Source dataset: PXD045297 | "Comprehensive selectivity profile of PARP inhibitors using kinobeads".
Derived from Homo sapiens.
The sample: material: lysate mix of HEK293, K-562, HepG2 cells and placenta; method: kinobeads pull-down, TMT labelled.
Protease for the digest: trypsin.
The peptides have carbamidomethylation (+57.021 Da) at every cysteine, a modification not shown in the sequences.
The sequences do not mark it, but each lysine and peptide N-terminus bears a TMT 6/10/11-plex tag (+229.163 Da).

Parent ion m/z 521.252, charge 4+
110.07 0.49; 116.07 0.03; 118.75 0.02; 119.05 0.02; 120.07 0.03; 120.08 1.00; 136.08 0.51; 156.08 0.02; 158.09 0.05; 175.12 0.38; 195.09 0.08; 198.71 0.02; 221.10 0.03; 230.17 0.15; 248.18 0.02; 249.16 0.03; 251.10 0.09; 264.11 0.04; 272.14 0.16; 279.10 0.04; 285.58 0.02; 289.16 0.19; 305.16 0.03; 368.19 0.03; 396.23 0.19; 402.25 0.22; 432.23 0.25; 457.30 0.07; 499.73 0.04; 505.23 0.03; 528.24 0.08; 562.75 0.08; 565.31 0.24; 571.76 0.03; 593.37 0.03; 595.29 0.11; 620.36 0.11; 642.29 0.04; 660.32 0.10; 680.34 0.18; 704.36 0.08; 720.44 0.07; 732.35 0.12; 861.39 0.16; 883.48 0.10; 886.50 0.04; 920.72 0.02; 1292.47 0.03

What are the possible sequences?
{"SDYHEHGSLFDYLNR": "firm"}

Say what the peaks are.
{"imm(H)": 110.07, "imm(F)": 120.08, "imm(Y)": 136.08, "y1-NH3": 158.09, "y1": 175.12, "int(HG)": 195.09, "intact tag": 230.17, "int(DY-CO)": 251.10, "y2-NH3": 272.14, "int(DY)": 279.10, "y2": 289.16, "y3": 402.25, "b2": 432.23, "b6++": 499.73, "b7++": 528.24, "b8-H2O++": 562.75, "y4": 565.31, "b3": 595.29, "y5": 680.34, "b4": 732.35, "b5": 861.39}

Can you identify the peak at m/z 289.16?
For m/z 289.16, the assignment is y2: the last 2 residues (NR), charge 1+.